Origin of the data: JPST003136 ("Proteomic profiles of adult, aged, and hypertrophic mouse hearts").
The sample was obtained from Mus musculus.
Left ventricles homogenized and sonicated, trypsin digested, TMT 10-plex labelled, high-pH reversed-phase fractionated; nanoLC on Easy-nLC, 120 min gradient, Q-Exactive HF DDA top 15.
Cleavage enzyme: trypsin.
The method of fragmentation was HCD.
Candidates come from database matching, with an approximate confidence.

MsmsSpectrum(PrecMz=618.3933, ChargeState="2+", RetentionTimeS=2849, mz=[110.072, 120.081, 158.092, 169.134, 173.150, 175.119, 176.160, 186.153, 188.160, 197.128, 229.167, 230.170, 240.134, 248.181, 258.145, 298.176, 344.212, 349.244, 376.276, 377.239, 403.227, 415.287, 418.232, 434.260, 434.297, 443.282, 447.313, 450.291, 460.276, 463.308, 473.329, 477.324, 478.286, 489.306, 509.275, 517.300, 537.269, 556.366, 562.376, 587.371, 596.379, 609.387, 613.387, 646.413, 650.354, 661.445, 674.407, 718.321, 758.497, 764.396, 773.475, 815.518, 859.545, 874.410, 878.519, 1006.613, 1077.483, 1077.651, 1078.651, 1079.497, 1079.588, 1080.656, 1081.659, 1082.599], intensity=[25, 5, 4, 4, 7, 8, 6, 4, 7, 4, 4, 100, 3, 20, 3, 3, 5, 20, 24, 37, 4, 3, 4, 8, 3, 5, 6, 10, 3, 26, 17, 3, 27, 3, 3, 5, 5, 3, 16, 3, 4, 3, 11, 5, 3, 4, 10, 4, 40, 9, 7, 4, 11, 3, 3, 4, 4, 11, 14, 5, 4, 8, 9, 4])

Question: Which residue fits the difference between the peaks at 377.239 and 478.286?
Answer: The peaks are 101.047 apart, matching threonine (T) with residue mass 101.048.

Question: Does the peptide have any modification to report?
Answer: Yes, the peptide carries a TMT 6/10/11-plex tag on the N-terminus and a TMT 6/10/11-plex tag on K7.

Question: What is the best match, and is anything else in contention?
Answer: (+229.16)-FTPVVSK(+229.16)
Est. probability: 99%

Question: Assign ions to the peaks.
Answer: y1 at 376.276, y2 at 463.308, y3 at 562.376, y4 at 661.445, y5 at 758.497, y6 at 859.545, b1 at 377.239, b2 at 478.286, b4 at 674.407, b5 at 773.475, b2-H2O at 460.276, a1 at 349.244, a2 at 450.291, a4 at 646.413, p-H2O^2 at 609.387, internal TPV at 298.176, Imm-F at 120.081, intact tag at 230.170

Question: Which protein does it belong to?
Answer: Zyxin (Zyx, Q62523), residues 264 to 270.

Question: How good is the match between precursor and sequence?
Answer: We calculate m/z 618.3918, so the error is +2.4 ppm.